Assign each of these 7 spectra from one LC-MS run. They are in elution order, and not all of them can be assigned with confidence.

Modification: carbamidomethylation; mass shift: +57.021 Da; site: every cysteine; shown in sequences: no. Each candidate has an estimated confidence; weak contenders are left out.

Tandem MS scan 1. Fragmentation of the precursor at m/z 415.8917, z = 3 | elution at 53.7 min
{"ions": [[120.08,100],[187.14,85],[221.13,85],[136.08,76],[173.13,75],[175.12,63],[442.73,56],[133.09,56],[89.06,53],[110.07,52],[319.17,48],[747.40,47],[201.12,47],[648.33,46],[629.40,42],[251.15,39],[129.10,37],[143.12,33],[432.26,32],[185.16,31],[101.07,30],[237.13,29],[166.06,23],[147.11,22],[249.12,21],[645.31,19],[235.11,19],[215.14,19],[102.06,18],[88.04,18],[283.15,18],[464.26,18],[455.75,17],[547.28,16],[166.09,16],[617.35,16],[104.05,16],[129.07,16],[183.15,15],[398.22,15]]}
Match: TFIHVTDLSGR (confidence 0.99)
Explained peaks: 175.12 is y1; 319.17 is y3; 432.26 is y4; 547.28 is y5; 648.33 is y6; 747.40 is y7; 442.73 is y8++; 249.12 is b2; 221.13 is a2; 398.22 is int. FIH; 88.04 is imm. D; 110.07 is imm. H; 120.08 is imm. F

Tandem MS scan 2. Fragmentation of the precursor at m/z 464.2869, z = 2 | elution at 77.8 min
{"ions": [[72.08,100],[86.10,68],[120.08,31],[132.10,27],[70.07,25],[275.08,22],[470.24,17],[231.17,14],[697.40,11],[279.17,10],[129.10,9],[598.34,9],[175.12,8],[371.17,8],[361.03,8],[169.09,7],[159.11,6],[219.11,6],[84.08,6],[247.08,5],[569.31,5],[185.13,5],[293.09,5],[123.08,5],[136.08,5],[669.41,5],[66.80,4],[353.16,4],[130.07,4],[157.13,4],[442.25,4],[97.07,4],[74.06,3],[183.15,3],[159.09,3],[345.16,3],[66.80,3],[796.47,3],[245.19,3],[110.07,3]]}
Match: KVPSWVVL (confidence 0.30)
Explained peaks: 132.10 is y1; 231.17 is y2; 598.34 is b5; 697.40 is b6; 796.47 is b7; 669.41 is a6; 353.16 is int. PSW-H2O; 371.17 is int. PSW; 470.24 is int. VPSW; 569.31 is int. PSWVV; 70.07 is imm. P; 72.08 is imm. V; 84.08 is imm. K-NH3; 86.10 is imm. L/I; 159.09 is imm. W

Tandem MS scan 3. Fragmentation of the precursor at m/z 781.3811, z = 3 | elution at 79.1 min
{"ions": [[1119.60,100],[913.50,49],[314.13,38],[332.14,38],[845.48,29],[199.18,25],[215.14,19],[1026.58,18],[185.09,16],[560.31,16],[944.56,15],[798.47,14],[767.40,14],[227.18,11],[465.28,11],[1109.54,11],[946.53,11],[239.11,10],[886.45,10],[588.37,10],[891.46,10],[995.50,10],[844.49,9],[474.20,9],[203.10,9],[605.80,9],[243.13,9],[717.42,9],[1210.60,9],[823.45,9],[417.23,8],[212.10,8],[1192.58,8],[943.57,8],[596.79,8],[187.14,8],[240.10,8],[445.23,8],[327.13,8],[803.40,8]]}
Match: EQSFLSEGVDSNTTGAEGSLLAK via the M+2 peak (confidence 0.60)
Explained peaks: 588.37 is y6; 717.42 is y7; 845.48 is y9; 946.53 is y10; 240.10 is b2-H2O; 327.13 is b3-H2O; 474.20 is b4-H2O

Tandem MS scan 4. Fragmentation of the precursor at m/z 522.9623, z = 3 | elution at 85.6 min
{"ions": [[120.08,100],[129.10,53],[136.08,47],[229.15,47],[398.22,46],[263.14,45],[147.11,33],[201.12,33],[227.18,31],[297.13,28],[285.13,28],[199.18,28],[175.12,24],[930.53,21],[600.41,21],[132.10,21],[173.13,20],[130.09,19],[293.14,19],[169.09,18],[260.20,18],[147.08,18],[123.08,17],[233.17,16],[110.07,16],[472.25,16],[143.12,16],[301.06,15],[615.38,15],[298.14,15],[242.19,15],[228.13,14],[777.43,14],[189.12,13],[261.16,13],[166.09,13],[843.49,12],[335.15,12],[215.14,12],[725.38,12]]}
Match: FHIPEDNLNLLLK via the M+1 peak (confidence 0.90)
Explained peaks: 147.11 is y1; 260.20 is y2; 600.41 is y5; 285.13 is b2; 398.22 is b3; 129.10 is y1-H2O; 130.09 is y1-NH3; 242.19 is y2-H2O; 110.07 is imm. H; 120.08 is imm. F

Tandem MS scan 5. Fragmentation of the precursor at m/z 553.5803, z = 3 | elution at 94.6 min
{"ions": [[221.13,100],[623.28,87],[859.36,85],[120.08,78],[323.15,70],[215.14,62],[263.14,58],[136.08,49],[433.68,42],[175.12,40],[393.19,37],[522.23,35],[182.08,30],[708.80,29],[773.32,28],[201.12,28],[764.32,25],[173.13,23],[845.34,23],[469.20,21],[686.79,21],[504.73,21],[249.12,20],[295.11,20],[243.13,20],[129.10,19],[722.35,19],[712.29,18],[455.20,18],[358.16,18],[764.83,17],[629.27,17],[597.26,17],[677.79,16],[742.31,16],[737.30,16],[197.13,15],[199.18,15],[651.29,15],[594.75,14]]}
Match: LEDLLDEAVTESMR with a calcium ion in place of two protons (+37.947 Da); the site is not settled (confidence 0.90)
Explained peaks: 175.12 is y1; 393.19 is y3; 522.23 is y4; 623.28 is y5; 722.35 is y6; 594.75 is y10++; 651.29 is y11++; 708.80 is y12++; 773.32 is y13++; 243.13 is b2; 358.16 is b3; 737.30 is b6; 764.32 is y13-H2O++; 215.14 is a2

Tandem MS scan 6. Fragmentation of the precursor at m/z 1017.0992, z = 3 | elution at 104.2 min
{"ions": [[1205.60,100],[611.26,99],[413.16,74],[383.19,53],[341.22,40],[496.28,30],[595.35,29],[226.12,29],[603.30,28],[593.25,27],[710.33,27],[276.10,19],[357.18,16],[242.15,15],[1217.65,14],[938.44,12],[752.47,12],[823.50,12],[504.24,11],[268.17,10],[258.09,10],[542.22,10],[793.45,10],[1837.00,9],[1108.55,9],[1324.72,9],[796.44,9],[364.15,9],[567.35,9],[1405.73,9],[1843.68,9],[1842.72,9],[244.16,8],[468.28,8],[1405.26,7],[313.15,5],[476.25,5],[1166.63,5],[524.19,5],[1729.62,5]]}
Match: DNPQSSGSCSCGESFEIPGLDIVPTPCH via the M+2 peak (confidence 0.90)
Explained peaks: 413.16 is y3; 611.26 is y5; 710.33 is y6; 938.44 is y8; 1108.55 is y10; 1205.60 is y11; 603.30 is y11++; 542.22 is b5; 1729.62 is b16; 593.25 is y5-H2O; 226.12 is int. PQ; 258.09 is int. PC; 268.17 is int. IPG; 313.15 is int. PQS; 364.15 is int. ESF; 383.19 is int. PGLD; 496.28 is int. PGLDI; 595.35 is int. PGLDIV

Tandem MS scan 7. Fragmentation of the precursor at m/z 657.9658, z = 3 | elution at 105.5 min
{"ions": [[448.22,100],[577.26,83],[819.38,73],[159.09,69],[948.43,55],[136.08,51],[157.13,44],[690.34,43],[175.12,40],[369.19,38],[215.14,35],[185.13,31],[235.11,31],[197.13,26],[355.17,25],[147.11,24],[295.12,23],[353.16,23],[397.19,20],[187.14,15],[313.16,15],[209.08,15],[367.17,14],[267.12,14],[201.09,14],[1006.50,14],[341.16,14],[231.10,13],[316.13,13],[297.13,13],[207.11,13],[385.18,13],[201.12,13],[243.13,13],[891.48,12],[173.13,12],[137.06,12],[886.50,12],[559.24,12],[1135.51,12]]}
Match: YAAEIASMWEELEGSER via the M+1 peak (confidence 0.90)
Explained peaks: 175.12 is y1; 448.22 is y4; 577.26 is y5; 690.34 is y6; 819.38 is y7; 948.43 is y8; 235.11 is b2; 559.24 is y5-H2O; 207.11 is a2; 157.13 is int. IA-CO; 185.13 is int. IA; 201.09 is int. AE; 215.14 is int. EI-CO; 243.13 is int. EI; 316.13 is int. WE; 136.08 is imm. Y; 159.09 is imm. W

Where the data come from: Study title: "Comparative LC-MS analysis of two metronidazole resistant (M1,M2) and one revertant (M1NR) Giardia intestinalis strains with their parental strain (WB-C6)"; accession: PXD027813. The sample analysed here came from Giardia lamblia ATCC 50803. Sample conditions: material: trophozoite cells; medium: TYI-S-33; strain: WB-C6; genotype: parental, metronidazole sensitive. Peptides were produced with trypsin as the protease. Instrument used: Q Exactive Plus. Fragmentation used: HCD.